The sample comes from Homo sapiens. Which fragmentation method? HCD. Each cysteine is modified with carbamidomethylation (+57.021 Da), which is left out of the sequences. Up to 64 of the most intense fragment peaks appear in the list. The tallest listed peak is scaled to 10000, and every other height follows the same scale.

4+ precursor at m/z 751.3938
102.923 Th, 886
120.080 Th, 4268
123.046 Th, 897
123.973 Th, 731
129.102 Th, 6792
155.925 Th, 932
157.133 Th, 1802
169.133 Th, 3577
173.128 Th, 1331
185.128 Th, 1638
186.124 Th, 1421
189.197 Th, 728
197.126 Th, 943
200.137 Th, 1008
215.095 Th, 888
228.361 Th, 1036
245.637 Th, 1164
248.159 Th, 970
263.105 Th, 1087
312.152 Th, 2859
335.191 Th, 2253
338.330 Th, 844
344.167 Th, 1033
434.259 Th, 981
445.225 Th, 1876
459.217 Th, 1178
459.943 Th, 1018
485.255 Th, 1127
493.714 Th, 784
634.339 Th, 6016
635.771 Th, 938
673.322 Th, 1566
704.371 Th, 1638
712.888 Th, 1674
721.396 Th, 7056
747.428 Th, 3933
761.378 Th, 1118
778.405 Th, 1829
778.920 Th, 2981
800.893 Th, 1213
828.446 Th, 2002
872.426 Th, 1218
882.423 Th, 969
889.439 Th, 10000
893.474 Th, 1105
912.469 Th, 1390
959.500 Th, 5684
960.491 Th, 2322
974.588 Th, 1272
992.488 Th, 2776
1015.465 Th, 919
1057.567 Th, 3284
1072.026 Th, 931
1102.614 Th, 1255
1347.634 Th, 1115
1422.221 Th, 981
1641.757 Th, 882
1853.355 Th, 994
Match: GKIEFEGQPVDFVDPNKQNLIAEVSTK
Reliability: very strong
PTMs: none; Monoisotopic mass: 3001.5397 Da; Error: +2.1 ppm; Backbone bonds with an ion: 15 of 26; Source protein: Carbamoyl-phosphate synthase [ammonia], mitochondrial (CPS1, P31327); Protein positions: 181-207; Protein's organism: Homo sapiens; Observed mass: 3001.546 Da; Order not shown by the fragments: G1-K2, I3-E6, P9-V10, D11-F12, P15-K17, Q18-N19, A22-E23, T26-K27
Labelled peaks: 120.080 [immonium F], 129.102 [y1-H2O], 157.133 [internal IA-CO], 169.133 [internal PV-CO], 185.128 [internal IA], 186.124 [b2], 197.126 [internal PV], 248.159 [y2], 263.105 [internal DF], 335.191 [y3], 344.167 [b6-NH3++], 434.259 [y4], 445.225 [b8++], 634.339 [y6], 673.322 [internal PVDFVD], 704.371 [b6], 712.888 [y13-NH3++], 721.396 [y13++], 747.428 [y7], 761.378 [b7], 778.920 [y14++], 828.446 [y15++], 872.426 [b8-NH3], 889.439 [b8], 893.474 [y16-NH3++], 959.500 [y17++], 1057.567 [y19++], 1072.026 [b19++], 1102.614 [y10], 1347.634 [b12], 1641.757 [b15-NH3]